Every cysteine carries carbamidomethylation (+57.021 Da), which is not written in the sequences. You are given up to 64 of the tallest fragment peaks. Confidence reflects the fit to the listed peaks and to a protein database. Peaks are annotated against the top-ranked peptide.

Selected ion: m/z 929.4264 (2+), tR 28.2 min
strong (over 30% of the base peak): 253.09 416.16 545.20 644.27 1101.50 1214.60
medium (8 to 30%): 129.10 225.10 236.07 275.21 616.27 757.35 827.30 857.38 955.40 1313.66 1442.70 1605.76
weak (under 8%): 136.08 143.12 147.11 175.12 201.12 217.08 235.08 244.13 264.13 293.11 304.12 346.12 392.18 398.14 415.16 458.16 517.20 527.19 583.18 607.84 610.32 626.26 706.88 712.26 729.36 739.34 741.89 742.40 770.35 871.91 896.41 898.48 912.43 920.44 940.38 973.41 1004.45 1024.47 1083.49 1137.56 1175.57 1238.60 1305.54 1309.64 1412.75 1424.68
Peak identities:
| m/z | ion |
|---|---|
| 147.11 | y1 +K |
| 275.21 | y2 +K |
| 610.32 | y5 +GYD |
| 770.35 | y6 +C |
| 857.38 | y7 +S |
| 1004.45 | y8 +F |
| 1101.50 | y9 +P |
| 1313.66 | y11 +VI |
| 1442.70 | y12 +E |
| 1605.76 | y13 +Y |
| 871.91 | y14^2+ +H |
| 253.09 | b2 +DH |
| 416.16 | b3 +Y |
| 545.20 | b4 +E |
| 644.27 | b5 +V |
| 757.35 | b6 +I |
| 129.10 | y1-18 |
| 1083.49 | y9-18 |
| 1424.68 | y12-18 |
| 235.08 | b2-18 |
| 398.14 | b3-18 |
| 527.19 | b4-18 |
| 626.26 | b5-18 |
| 739.34 | b6-18 |
| 225.10 | a2 |
| 517.20 | a4 |
| 616.27 | a5 |
| 244.13 | internal-DK |
| 293.11 | internal-YE |
| 392.18 | internal-YEV |
| 136.08 | Y immonium |
Matches: {"DHYEVIPFSCGYDKK": 0.99}
Mods: only the fixed ones; Elemental formula: C84H120N20O26S; Calculated monoisotopic mass: 1856.8403 Da; Matched intensity: 75%; Bonds covered: 12 of 14; Measured neutral mass: 1856.838 Da

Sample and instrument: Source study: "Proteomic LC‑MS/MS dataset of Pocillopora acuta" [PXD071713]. The analysed material came from Pocillopora acuta. Experimental condition: material: whole larvae (pool of 10); time: planula larva. The peptides come from proteins digested with trypsin. Measured on Q Exactive HF (HCD).